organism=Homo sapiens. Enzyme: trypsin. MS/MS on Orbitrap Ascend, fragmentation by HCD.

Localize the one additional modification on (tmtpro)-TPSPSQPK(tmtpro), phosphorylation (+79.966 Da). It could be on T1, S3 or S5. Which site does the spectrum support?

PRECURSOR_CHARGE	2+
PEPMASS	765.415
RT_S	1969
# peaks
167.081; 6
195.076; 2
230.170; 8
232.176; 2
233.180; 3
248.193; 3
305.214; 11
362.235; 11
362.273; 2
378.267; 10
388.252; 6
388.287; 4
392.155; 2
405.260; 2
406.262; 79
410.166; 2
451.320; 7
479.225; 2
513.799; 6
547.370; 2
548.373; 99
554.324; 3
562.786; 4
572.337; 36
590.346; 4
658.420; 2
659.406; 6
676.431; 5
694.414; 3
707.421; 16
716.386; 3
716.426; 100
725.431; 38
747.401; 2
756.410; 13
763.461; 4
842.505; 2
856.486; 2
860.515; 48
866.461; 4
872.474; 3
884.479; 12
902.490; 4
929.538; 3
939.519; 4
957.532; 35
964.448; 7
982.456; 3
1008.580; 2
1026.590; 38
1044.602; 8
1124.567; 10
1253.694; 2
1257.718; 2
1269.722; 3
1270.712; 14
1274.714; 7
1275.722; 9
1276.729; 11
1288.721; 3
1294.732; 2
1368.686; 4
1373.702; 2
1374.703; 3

The modification is located at S3, i.e. (tmtpro)-TPS(ph)PSQPK(tmtpro). ion(s): b1 at 406.262, y7++ at 562.786 and y7 at 1124.567 | fits: S3 | does not fit: T1. The evidence from y4 at 763.461 and y5 at 860.515 fits S3 and not S5.

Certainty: 99%
Fragment annotation: 305.214 -> whole tag, 378.267 -> a1, 406.262 -> b1, 451.320 -> y1, 513.799 -> y7-H3PO4++, 548.373 -> y2, 562.786 -> y7++, 572.337 -> b3-H3PO4, 658.420 -> y3-H2O, 659.406 -> y3-NH3, 676.431 -> y3, 716.426 -> precursor-H3PO4++, 756.410 -> precursor-H2O++, 763.461 -> y4, 842.505 -> y5-H2O, 860.515 -> y5, 884.479 -> b6-H3PO4, 929.538 -> y6-H3PO4, 964.448 -> b6-H2O, 982.456 -> b6, 1026.590 -> y7-H3PO4, 1124.567 -> y7